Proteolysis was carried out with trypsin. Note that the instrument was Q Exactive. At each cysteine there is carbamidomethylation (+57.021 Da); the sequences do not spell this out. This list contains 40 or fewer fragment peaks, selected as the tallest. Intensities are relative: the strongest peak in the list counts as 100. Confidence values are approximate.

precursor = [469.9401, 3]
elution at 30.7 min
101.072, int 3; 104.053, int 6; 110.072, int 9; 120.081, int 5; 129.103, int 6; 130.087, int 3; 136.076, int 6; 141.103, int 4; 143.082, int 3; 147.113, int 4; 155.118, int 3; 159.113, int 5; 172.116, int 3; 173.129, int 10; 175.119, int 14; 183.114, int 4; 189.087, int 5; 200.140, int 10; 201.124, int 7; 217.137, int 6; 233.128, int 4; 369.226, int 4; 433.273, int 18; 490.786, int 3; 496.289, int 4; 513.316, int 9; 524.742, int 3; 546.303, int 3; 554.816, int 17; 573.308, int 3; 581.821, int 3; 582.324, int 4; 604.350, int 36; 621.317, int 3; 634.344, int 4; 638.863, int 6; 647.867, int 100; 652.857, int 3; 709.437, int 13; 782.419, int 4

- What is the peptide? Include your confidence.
  #1 ISVQDRPVPQIR (0.99)

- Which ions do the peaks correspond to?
  y1 +R (175.119); y4 +PQI (513.316); y6 +PV (709.437); y7++ +R (433.273); y8++ +D (490.786); y9++ +Q (554.816); y10++ +V (604.350); y11++ +S (647.867); b2 +IS (201.124); y4-NH3 (496.289); y9-NH3++ (546.303); y11-H2O++ (638.863); b2-H2O (183.114); a2 (173.129); Imm-Q (101.072)

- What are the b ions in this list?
  b2.

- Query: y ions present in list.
  y1, y4, y6, y7, y8, y9, y10 and y11.